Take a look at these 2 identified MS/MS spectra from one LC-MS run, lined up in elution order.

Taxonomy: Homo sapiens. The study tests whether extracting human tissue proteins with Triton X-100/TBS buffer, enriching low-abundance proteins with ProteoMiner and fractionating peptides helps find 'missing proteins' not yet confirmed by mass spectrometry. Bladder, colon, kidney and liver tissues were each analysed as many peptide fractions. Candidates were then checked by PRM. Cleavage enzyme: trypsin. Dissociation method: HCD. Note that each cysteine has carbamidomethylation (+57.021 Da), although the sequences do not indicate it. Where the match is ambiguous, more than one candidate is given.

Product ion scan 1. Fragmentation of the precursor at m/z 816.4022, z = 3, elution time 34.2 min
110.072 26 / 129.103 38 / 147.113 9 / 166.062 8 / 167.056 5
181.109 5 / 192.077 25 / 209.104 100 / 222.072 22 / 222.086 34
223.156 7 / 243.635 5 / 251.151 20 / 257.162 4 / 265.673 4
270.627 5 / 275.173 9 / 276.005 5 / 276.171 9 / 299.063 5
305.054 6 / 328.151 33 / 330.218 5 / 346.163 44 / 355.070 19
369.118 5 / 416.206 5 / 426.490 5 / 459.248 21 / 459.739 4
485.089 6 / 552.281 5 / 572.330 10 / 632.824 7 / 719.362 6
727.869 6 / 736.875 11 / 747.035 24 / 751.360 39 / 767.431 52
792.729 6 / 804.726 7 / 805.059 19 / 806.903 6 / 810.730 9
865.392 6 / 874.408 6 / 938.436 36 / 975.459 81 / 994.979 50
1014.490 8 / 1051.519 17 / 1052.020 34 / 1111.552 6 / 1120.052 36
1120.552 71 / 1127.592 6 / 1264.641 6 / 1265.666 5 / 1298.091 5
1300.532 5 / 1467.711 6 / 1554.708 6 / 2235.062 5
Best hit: AHHLIGAGHSSEFKPMTQNEQK (90%)
Fragment assignments: 110.07 is immonium H, 129.10 is y1-H2O+, 147.11 is y1+, 181.11 is a2+, 209.10 is b2+, 223.16 is internal-HL-CO, 251.15 is internal-HL, 257.16 is y2-H2O+, 275.17 is y2+, 276.17 is internal-FK, 328.15 is b3-H2O+, 346.16 is b3+, 459.25 is b4+, 552.28 is y9++, 572.33 is b5+, 727.87 is b14-H2O++, 736.88 is b14++, 747.04 is y20+++, 810.73 is precursor-NH3+++, 874.41 is y15++, 938.44 is y17++, 975.46 is y8+, 994.98 is y18++, 1051.52 is y19++, 1052.02 is y19++ isotope, 1120.05 is y20++, 1120.55 is y20++ isotope

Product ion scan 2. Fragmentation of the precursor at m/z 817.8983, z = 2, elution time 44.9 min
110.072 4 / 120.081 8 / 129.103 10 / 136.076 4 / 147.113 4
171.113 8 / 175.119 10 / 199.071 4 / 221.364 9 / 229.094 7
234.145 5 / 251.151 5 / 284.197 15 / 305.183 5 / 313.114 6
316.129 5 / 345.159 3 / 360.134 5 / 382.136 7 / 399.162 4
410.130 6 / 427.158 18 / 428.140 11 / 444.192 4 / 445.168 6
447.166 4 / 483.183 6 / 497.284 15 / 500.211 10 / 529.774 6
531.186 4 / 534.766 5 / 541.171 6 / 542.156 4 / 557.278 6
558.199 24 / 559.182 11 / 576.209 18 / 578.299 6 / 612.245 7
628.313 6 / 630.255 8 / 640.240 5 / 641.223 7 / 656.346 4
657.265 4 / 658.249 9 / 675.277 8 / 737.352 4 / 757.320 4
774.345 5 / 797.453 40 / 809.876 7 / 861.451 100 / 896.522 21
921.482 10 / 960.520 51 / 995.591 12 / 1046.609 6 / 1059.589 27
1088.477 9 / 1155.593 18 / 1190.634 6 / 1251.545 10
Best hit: ESNNMVVPAM[Oxidation]QLASK (99%)
Fragment assignments: 129.10 is y1-H2O+, 147.11 is y1+, 199.07 is b2-H2O+, 229.09 is internal-NN, 234.15 is y2+, 305.18 is y3+, 313.11 is b3-H2O+, 345.16 is internal-NMV, 360.13 is internal-NNM, 427.16 is b4-H2O+, 428.14 is b4-NH3+, 444.19 is internal-PAM[Oxidation]Q, 445.17 is b4+, 447.17 is internal-SNNM, 557.28 is internal-PAM[Oxidation]QL, 558.20 is b5-H2O+, 559.18 is b5-NH3+, 576.21 is b5+, 628.31 is internal-PAM[Oxidation]QLA, 657.27 is b6-H2O+, 658.25 is b6-NH3+, 675.28 is b6+, 757.32 is b7-NH3+, 774.35 is b7+, 797.45 is y8-CH4SO+, 861.45 is y8+, 896.52 is y9-CH4SO+, 960.52 is y9+, 995.59 is y10-CH4SO+, 1059.59 is y10+, 1190.63 is y11+